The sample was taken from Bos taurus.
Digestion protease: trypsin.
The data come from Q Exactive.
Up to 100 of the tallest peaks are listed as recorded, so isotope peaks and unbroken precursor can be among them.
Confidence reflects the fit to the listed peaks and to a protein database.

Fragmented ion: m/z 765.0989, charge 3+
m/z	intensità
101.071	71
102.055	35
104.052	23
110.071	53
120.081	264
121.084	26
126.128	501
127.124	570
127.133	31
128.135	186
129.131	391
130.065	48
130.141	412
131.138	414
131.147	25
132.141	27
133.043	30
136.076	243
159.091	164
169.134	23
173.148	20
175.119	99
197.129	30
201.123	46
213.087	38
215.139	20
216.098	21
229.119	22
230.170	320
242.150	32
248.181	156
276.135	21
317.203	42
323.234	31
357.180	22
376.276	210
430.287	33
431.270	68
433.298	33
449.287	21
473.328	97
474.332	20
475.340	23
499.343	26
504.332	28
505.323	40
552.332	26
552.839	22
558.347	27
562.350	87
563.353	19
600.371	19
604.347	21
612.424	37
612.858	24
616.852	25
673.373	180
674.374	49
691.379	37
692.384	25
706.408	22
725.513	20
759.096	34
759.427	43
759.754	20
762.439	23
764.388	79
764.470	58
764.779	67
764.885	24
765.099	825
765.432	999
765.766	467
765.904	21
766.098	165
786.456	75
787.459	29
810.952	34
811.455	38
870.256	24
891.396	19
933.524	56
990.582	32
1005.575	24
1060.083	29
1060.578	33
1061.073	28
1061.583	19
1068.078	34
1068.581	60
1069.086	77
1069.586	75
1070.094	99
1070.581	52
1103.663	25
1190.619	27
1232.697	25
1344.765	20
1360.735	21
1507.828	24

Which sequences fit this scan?
(tmt)-SLQDIFQEIESELK(tmt)R
Est. probability: 0.99
Lower-ranked matches: nothing close

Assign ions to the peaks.
175.119 y1, 323.234 y3 2+, 431.270 y5 2+, 990.582 y6, 1103.663 y7, 552.332 y7 2+, 1232.697 y8, 616.852 y8 2+, 1507.828 y10, 810.952 y11 2+, 317.203 b1, 430.287 b2, 558.347 b3, 673.373 b4, 786.456 b5, 933.524 b6, 1190.619 b8, 1060.083 b14 2+, 759.096 parent-H2O 3+, 765.099 parent 3+, 357.180 int LQD, 101.071 immonium Q, 102.055 immonium E, 120.081 immonium F, 230.170 tag ion, 126.128 reporter ion, 127.124 reporter ion, 127.133 reporter ion, 128.135 reporter ion, 129.131 reporter ion, 130.141 reporter ion, 131.138 reporter ion, 131.147 reporter ion, 121.084 immonium F isotope, 132.141 reporter ion isotope, 552.839 y7 2+ isotope, 674.374 b4 isotope, 759.427 parent-H2O 3+ isotope, 765.432 parent 3+ isotope, 765.766 parent 3+ 2nd isotope, 766.098 parent 3+ 3rd isotope, 787.459 b5 isotope, 811.455 y11 2+ isotope, 1060.578 b14 2+ isotope, 1061.073 b14 2+ 2nd isotope, 1061.583 b14 2+ 3rd isotope

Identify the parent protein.
Apolipoprotein B (APOB, E1BNR0), residues 4304 to 4318.